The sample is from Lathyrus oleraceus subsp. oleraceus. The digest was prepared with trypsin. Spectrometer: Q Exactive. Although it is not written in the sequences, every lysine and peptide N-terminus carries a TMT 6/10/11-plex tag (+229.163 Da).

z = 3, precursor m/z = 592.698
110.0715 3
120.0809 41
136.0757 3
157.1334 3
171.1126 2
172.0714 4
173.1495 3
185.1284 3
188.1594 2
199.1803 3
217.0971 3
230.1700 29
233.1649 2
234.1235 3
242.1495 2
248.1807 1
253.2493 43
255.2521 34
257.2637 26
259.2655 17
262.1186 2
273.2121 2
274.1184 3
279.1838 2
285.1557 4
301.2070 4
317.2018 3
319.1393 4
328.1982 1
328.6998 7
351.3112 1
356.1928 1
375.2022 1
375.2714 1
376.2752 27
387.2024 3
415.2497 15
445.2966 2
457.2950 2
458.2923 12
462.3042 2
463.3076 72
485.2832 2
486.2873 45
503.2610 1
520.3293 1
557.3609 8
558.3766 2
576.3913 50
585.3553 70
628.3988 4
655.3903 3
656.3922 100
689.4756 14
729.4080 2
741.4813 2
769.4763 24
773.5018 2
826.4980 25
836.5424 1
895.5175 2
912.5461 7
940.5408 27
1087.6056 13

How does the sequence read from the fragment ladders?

From precursor m/z 592.698 and charge 3+, the neutral mass comes to 1775.072 Da.

Start at 19.018 (water plus a proton) and follow the y series from the C-terminus:
y1 376.2752: +357.2574 = K(+229.16)
y2 463.3076: +87.0324 = S
y3 576.3913: +113.0837 = L/I
y4 689.4756: +113.0843 = L/I
y5 836.5424: +147.0668 = F
From: last y ion; to: whole peptide (MH+); difference: 939.54 = residues not identified by this step

Starting from a proton (1.007), the b series reads from the N-terminus:
b1 301.2070: +300.1997 = A with the terminal +229.16
b2 415.2497: +114.0427 = N
b3 486.2873: +71.0376 = A
b4 585.3553: +99.0680 = V
b5 656.3922: +71.0369 = A
b6 769.4763: +113.0841 = L/I
b7 826.4980: +57.0217 = G
b8 940.5408: +114.0428 = N
b9 1087.6056: +147.0648 = F

matched_peptide = ANAVALGNFLISK; calculated_mass = 1775.071 Da. The mass differences alone cannot distinguish L from I.

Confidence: 99%
Assigned peaks: y1 = 376.2752, y2 = 463.3076, y3 = 576.3913, y4 = 689.4756, y5 = 836.5424, b1 = 301.2070, b2 = 415.2497, b3 = 486.2873, b4 = 585.3553, b5 = 656.3922, b6 = 769.4763, b7 = 826.4980, b8 = 940.5408, b9 = 1087.6056, y2-H2O = 445.2966, y3-H2O = 558.3766, a1 = 273.2121, a3 = 458.2923, a4 = 557.3609, a5 = 628.3988, a6 = 741.4813, a8 = 912.5461, int(AL-CO) = 157.1334, int(AV) = 171.1126, int(GN) = 172.0714, int(AL) = 185.1284, int(NF-CO) = 234.1235, int(AVA) = 242.1495, int(NF) = 262.1186, int(NAV) = 285.1557, int(GNF) = 319.1393, int(NAVA) = 356.1928, int(NFL) = 375.2022, immonium F = 120.0809, cleaved tag = 230.1700